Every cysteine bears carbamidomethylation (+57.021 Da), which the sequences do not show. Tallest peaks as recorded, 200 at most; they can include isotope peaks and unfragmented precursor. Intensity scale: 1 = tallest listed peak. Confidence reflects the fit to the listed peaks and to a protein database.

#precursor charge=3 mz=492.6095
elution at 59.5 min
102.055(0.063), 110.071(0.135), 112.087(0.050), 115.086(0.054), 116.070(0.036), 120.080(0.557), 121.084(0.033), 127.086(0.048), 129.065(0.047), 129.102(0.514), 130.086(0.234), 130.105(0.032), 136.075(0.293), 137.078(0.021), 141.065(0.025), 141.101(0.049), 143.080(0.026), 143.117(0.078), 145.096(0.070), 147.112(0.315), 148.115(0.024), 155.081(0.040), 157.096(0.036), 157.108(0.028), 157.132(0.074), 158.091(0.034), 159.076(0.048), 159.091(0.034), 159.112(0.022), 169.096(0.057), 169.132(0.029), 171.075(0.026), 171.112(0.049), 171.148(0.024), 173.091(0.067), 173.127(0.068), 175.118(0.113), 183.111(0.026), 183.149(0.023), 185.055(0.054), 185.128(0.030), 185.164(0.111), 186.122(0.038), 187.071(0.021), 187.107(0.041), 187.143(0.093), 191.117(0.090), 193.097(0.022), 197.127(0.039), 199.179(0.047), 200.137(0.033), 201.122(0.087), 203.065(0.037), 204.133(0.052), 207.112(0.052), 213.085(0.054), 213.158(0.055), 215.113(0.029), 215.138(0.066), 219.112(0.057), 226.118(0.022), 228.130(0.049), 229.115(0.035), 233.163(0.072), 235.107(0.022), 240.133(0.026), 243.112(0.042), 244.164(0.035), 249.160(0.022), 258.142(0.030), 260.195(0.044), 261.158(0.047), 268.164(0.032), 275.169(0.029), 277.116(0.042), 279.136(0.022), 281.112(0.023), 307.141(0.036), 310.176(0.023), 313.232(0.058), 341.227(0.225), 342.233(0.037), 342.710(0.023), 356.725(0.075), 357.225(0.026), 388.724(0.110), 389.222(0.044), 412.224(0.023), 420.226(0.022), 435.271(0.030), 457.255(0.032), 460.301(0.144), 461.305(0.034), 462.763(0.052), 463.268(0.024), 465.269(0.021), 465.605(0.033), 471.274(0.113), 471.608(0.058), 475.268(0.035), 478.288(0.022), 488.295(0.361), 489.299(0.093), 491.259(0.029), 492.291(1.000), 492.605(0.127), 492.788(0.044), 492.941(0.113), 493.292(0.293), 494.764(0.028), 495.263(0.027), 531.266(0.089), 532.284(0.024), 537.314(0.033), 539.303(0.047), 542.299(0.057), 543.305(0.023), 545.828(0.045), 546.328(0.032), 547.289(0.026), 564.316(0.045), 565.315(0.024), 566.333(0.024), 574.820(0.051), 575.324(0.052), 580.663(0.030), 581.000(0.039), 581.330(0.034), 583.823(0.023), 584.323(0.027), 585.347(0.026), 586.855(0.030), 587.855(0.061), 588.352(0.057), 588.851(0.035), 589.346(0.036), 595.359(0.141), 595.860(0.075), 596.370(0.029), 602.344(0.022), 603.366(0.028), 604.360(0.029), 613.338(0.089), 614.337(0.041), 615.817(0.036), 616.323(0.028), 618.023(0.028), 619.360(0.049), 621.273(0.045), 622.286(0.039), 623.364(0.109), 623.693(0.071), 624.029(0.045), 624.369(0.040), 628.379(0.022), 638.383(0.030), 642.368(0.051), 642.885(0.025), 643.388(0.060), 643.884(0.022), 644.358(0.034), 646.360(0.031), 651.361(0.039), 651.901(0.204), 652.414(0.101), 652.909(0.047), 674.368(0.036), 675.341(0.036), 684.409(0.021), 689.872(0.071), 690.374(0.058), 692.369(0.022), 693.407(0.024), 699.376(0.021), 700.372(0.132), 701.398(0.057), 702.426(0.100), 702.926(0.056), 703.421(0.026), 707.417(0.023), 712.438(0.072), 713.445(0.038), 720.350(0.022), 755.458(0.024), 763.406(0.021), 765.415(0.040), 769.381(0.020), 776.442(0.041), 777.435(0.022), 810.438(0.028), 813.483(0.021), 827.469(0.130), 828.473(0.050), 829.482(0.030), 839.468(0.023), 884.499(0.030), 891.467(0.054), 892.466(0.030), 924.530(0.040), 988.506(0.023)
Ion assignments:
y1	147.112
y7	776.442
y7²⁺	388.724
y8	891.467
y9²⁺	494.764
b3	341.227
b4	488.295
b5	585.347
b6	700.372
b10²⁺	542.299
b11²⁺	615.817
y1-H2O	129.102
y1-NH3	130.086
y4-NH3	532.284
y7-CH4SO	712.438
y7-CH4SO²⁺	356.725
y8-CH4SO	827.469
y9-CH4SO²⁺	462.763
a3	313.232
a4	460.301
prec-CH4SO³⁺	471.274
prec³⁺	492.605
int(GGL)	228.130
imm(R-NH3)	112.087
imm(F)	120.080
imm(F) M+1	121.084
y1-H2O M+1	130.105
y1 M+1	148.115
b3 M+1	342.233
y7-CH4SO²⁺ M+1	357.225
y7²⁺ M+1	389.222
a4 M+1	461.305
y9-CH4SO²⁺ M+1	463.268
prec-CH4SO³⁺ M+1	471.608
b4 M+1	489.299
prec³⁺ M+1	492.941
y9²⁺ M+1	495.263
b11²⁺ M+1	616.323
y7-CH4SO M+1	713.445
y8-CH4SO M+1	828.473
y8-CH4SO M+2	829.482
y8 M+1	892.466
Interpretation: RAIFPN(+0.98)GGLRM(+15.99)VK 0.99
Molecular formula: C65H110N20O17S
Theoretical neutral mass: 1474.8079 Da
Precursor mass error: -0.8 ppm
Order taken from the database: R1-I3, G7-R10

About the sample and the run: Protein digestion was performed with trypsin. Instrument and fragmentation method: Q Exactive Plus, HCD.